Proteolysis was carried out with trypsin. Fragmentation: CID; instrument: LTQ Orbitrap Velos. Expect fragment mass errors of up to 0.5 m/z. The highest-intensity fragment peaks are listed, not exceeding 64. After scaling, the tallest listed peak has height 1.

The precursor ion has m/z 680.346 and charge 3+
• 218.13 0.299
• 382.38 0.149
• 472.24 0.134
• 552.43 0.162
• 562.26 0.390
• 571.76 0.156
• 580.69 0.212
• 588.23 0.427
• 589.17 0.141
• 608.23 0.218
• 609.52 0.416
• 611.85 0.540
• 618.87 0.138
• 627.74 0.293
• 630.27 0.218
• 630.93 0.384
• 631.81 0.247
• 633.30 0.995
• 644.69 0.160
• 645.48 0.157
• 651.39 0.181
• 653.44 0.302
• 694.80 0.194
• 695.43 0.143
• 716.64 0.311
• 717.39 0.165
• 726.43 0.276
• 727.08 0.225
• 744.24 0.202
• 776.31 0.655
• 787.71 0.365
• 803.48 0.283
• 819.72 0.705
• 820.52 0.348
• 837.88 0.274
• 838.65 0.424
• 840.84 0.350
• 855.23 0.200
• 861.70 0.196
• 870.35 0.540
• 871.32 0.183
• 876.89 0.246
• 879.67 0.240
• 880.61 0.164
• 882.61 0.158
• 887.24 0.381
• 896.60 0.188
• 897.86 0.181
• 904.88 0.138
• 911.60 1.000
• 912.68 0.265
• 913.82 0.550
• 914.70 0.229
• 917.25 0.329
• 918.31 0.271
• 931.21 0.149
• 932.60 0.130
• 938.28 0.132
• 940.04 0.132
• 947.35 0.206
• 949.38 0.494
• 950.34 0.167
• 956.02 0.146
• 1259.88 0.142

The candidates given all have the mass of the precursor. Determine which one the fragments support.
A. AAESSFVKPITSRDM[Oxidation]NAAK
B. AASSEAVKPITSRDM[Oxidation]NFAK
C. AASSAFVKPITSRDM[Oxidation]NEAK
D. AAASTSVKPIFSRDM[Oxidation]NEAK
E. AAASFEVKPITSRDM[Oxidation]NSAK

AAASTSVKPIFSRDM[Oxidation]NEAK, choice D.

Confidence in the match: confident, 98%
Annotated peaks:
y2	218.13
b12-H2O++	571.76
b12++ or y15+++	580.69
b7	588.23
b7 13C	589.17
y5	608.23
y16+++	609.52
y17+++	633.30
b14++	716.64
y12++	726.43
y13++	776.31
y14++	819.72
b16-H2O++	837.88
y15++	870.35
b17++	911.60
y16++	913.82
b18++	947.35
y17++	949.38